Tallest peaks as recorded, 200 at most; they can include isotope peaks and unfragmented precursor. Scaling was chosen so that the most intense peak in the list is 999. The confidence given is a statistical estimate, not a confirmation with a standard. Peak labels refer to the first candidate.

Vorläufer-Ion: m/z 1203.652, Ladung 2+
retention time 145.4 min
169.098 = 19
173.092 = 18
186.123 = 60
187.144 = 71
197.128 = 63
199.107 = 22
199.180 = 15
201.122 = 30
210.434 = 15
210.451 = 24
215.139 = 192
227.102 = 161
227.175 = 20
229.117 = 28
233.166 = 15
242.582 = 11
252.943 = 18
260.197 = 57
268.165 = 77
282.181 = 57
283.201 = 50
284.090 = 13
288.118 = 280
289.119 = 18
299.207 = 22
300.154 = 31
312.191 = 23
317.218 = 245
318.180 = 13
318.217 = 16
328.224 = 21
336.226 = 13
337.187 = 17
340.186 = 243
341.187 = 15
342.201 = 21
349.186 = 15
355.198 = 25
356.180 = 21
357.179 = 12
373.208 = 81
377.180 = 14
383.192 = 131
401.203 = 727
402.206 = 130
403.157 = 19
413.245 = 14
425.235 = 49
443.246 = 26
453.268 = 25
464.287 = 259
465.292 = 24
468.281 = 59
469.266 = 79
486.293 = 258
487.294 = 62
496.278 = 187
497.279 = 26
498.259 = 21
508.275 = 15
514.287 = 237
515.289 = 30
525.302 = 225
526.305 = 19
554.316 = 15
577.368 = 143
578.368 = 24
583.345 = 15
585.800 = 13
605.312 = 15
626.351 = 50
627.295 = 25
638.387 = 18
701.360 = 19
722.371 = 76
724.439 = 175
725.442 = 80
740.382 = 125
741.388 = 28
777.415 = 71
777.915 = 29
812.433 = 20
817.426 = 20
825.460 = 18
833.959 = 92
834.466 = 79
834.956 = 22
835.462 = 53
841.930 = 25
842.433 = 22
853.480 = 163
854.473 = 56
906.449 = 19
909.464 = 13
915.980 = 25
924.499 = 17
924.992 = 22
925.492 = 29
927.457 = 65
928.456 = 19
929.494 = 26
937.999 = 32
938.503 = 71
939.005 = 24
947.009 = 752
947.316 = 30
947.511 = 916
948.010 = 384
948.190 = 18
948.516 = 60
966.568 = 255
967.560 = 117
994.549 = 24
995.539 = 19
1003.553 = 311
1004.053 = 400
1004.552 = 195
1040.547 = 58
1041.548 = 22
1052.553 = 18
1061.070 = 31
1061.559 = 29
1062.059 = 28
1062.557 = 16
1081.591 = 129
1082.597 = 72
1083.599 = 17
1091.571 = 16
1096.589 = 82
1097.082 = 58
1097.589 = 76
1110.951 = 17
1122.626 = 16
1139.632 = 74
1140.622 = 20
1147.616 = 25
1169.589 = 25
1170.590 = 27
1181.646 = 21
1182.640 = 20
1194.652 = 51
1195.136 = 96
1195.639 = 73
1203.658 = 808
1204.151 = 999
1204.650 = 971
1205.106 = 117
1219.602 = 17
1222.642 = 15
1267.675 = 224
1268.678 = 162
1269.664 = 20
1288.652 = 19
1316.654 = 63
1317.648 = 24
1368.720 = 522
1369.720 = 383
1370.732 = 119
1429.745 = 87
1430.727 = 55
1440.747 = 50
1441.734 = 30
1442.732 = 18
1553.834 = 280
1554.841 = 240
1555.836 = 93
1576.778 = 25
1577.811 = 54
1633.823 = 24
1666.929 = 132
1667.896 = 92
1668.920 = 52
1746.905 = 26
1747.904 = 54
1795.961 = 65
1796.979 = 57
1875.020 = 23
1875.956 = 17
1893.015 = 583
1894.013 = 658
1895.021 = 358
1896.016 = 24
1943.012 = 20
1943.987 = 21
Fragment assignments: 260.20: y2 +IK; 317.22: y3 +G; 464.29: y4 +F; 577.37: y5 +L; 724.44: y6 +F; 966.57: y8 +LE; 1081.59: y9 +D; 1267.68: y10 +W; 1368.72: y11 +T; 1666.93: y13 +LK(cam); 833.96: y13 2+; 1795.96: y14 +E; 1893.02: y15 +P; 947.01: y15 2+; 1003.55: y16 2+ +L; 1061.07: y17 2+ +D; 1096.59: y18 2+ +A; 215.14: b2 +LT; 401.20: b4 +AD; 514.29: b5 +L; 740.38: b7 +PE; 1139.63: b10 +LK(cam)T; 1440.75: b12 +WD; 1553.83: b13 +L; 777.42: b13 2+; 841.93: b14 2+ +E; 1943.01: b16 +FL; 299.21: y3-H2O; 1875.02: y15-H2O; 938.00: y15-H2O 2+; 938.50: y15-NH3 2+; 994.55: y16-H2O 2+; 1052.55: y17-NH3 2+; 197.13: b2-H2O; 268.17: b3-H2O; 383.19: b4-H2O; 496.28: b5-H2O; 722.37: b7-H2O; 187.14: a2; 373.21: a4; 486.29: a5; 1194.65: precursor-H2O 2+; 1195.14: precursor-NH3 2+; 1203.66: precursor 2+; 173.09: int TA; 199.11: int PE-CO; 201.12: int DL-CO; 227.10: int PE; 229.12: int DL; 288.12: int TAD; 300.15: int ADL; 318.18: int LFG; 340.19: int LPE; 453.27: int LPEL; 525.30: int PELK(cam); 626.35: int PELK(cam)T; 812.43: int PELK(cam)TW; 289.12: int TAD 13C; 341.19: int LPE 13C; 402.21: b4 13C; 465.29: y4 13C; 487.29: a5 13C; 497.28: b5-H2O 13C; 515.29: b5 13C; 526.31: int PELK(cam) 13C; 578.37: y5 13C; 725.44: y6 13C; 741.39: b7 13C; 777.92: b13 2+ 13C; 834.47: y13 2+ 13C; 842.43: b14 2+ 13C; 939.01: y15-NH3 2+ 13C; 947.51: y15 2+ 13C; 948.01: y15 2+ 13C2; 948.52: y15 2+ 13C3; 1004.05: y16 2+ 13C; 1004.55: y16 2+ 13C2; 1082.60: y9 13C; 1083.60: y9 13C2; 1097.08: y18 2+ 13C; 1097.59: y18 2+ 13C2; 1195.64: precursor-NH3 2+ 13C; 1204.15: precursor 2+ 13C; 1204.65: precursor 2+ 13C2; 1268.68: y10 13C; 1369.72: y11 13C; 1370.73: y11 13C2; 1554.84: b13 13C; 1555.84: b13 13C2; 1796.98: y14 13C; 1894.01: y15 13C; 1895.02: y15 13C2; 1896.02: y15 13C3
Candidate: LTADLPELK(cam)TWDLEFLFGIK 75%
Observed mass: 2405.289 Da

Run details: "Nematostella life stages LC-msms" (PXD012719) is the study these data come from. The biological material was derived from Nematostella vectensis. The digesting enzyme was trypsin. These are HCD spectra acquired on Q Exactive.